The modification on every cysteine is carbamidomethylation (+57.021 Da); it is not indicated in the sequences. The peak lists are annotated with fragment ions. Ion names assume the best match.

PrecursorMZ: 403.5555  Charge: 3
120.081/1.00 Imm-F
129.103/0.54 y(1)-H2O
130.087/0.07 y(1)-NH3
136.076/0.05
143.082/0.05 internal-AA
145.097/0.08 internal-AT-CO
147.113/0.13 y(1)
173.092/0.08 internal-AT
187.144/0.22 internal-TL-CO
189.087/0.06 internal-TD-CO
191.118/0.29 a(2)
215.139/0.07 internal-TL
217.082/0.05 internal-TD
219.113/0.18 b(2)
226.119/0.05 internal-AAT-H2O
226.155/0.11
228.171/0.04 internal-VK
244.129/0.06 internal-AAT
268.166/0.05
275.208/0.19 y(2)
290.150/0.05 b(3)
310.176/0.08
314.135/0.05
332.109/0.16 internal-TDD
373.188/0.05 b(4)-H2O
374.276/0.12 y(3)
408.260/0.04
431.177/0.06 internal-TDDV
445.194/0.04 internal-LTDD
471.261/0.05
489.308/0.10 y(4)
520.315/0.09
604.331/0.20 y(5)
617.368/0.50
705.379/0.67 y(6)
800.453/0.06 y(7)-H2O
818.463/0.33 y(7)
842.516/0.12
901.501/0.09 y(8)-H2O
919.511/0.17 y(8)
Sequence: FAATLTDDVKK, probability 99%
Mods: none | Elemental formula: C54H89N13O18 | Error: -0.2 ppm | Matched intensity: 82% | Bonds covered: 9 of 10 | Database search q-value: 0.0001 | From protein: Mesencephalic astrocyte-derived neurotrophic factor homolog (LOC113492134, A0A7E5VAF4) | Protein positions: 37-47 | Measured neutral mass: 1207.645 Da | Stretches of unproven order: F1-A2

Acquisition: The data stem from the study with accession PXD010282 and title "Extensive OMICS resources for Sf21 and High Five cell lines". Organisms in this study: Spodoptera frugiperda and Trichoplusia ni. Conditions of this sample: strain: High Five; material: cells; extract: tryptic peptides, high pH reversed-phase prefractionated; method: MaxQuant Andromeda peak list, HCD FTMS. Enzymatic digestion was performed using trypsin. Where isotope peaks gave a fragment's charge, it was converted to its singly charged m/z.